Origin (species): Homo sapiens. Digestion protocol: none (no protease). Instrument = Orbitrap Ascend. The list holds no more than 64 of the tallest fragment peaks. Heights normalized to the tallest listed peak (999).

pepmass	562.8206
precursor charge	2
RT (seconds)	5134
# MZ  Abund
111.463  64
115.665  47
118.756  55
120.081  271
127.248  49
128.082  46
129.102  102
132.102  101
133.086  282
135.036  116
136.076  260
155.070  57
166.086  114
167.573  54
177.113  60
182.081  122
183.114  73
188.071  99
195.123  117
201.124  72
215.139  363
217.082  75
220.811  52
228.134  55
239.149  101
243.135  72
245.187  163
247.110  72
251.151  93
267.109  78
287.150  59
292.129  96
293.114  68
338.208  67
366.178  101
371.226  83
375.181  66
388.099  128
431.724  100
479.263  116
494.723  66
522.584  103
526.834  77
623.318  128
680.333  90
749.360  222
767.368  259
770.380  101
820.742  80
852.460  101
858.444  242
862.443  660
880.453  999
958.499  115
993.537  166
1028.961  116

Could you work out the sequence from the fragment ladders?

For the precursor at m/z 562.8206 in charge state 2+, the neutral mass is 1123.627 Da.

b-ion ladder, read starting at the N-terminus, from a single proton (1.007):
b2 251.151: +250.144 = a gap (could be H + L/I, in either order)
b3 366.178: +115.027 = D
b4 479.263: +113.085 = L/I
b6 680.333: +201.070 = a gap (could be N + S, in either order)
b7 767.368: +87.035 = S
b8 880.453: +113.085 = L/I
b9 993.537: +113.084 = L/I
Mass difference, last b ion to MH+ minus H2O: 113.09 = L/I

That gives [gap 250.144]DL[gap 201.070]SLLL; these steps do not settle the rest. Read L as L or I.

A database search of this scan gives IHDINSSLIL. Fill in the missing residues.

- IH: calculated 250.143, observed 250.144
- NS: calculated 201.075, observed 201.070
Total: 1123.624 Da calculated, 1123.627 Da from the precursor.

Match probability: 99%
Peak identities: y1 at 132.102; y2 at 245.187; b2 at 251.151; b3 at 366.178; b4 at 479.263; b6 at 680.333; b7 at 767.368; b8 at 880.453; b9 at 993.537; b7-H2O at 749.360; b7-H2O²⁺ at 375.181; b8-H2O at 862.443; b8-H2O²⁺ at 431.724; a8 at 852.460; int(SL-H2O) at 183.114; int(SL) at 201.124; int(IN) at 228.134